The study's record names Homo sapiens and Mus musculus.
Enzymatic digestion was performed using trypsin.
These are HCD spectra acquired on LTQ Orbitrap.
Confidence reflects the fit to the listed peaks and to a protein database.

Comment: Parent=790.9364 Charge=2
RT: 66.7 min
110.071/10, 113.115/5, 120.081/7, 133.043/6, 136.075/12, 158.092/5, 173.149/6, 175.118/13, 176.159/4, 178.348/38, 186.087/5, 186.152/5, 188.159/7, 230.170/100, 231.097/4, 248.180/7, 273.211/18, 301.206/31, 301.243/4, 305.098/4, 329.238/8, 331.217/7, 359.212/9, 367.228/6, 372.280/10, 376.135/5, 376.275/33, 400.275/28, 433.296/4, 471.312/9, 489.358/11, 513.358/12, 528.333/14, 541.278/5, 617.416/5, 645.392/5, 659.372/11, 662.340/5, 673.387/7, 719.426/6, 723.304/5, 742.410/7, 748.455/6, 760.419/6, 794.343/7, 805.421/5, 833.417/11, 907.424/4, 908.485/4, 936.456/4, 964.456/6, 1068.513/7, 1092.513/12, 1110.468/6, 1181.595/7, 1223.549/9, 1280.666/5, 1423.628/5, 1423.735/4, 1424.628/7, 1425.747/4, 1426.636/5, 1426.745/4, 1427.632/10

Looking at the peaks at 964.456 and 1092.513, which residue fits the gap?
Gap of 128.057 observed, consistent with residue mass 128.059 for glutamine (Q).

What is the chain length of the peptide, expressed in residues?
9 amino acid residues.

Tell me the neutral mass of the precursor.
The m/z less the proton mass (1.00728), all multiplied by 2, is 1579.858 Da.

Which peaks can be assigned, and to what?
{"376.275": "y1 +K[TMT6plex]", "489.358": "y2 +L", "617.416": "y3 +Q", "748.455": "y4 +M", "908.485": "y5 +C[Carbamidomethyl]", "1068.513": "y6 +C[Carbamidomethyl]", "1181.595": "y7 +L", "1280.666": "y8 +V", "301.206": "b1 +[TMT6plex]-A", "400.275": "b2 +V", "513.358": "b3 +L", "673.387": "b4 +C[Carbamidomethyl]", "833.417": "b5 +C[Carbamidomethyl]", "964.456": "b6 +M", "1092.513": "b7 +Q", "273.211": "a1", "372.280": "a2", "645.392": "a4", "805.421": "a5", "936.456": "a6", "133.043": "immonium C(cam)", "230.170": "cleaved tag"}

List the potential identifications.
[TMT6plex]-AVLC[Carbamidomethyl]C[Carbamidomethyl]MQLK[TMT6plex] [firm, 99%]

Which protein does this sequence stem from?
Probable helicase with zinc finger domain (HELZ, P42694, Homo sapiens), residues 97 to 105 (not unique: other genes encoding it, 1).